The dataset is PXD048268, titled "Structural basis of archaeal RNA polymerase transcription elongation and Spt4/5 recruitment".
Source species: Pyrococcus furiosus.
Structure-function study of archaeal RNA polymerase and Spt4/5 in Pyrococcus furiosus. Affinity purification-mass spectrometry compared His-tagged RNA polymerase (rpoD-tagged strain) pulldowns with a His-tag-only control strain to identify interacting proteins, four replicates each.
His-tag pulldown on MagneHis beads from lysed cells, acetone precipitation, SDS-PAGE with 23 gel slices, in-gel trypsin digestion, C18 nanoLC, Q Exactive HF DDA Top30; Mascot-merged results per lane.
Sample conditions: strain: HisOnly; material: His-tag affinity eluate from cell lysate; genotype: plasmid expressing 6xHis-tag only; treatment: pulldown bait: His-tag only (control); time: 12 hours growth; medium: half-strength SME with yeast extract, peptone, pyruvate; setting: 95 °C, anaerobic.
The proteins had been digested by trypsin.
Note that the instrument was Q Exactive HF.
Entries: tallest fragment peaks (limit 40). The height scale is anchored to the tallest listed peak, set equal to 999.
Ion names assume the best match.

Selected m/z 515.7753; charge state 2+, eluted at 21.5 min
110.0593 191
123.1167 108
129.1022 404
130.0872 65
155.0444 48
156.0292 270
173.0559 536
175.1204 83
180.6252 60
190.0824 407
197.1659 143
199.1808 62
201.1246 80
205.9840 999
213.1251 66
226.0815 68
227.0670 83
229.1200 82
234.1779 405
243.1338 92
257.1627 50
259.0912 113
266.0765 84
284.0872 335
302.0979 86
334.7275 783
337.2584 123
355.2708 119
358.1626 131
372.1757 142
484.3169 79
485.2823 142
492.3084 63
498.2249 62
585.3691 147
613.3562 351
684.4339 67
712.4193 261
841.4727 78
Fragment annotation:
190.0824	y2
355.2708	b3
484.3169	b4
613.3562	b5
712.4193	b6
841.4727	b7
173.0559	y2-NH3
302.0979	y3-NH3
337.2584	b3-H2O
684.4339	a6
358.1626	int EEV
372.1757	int IEE
Proposed peptide: KLIEEVENG
Match confidence: 0.99
Modified residues: none | Molecular formula: C44H75N11O17 | Error: +1.8 ppm | Bond coverage: 5 of 8 | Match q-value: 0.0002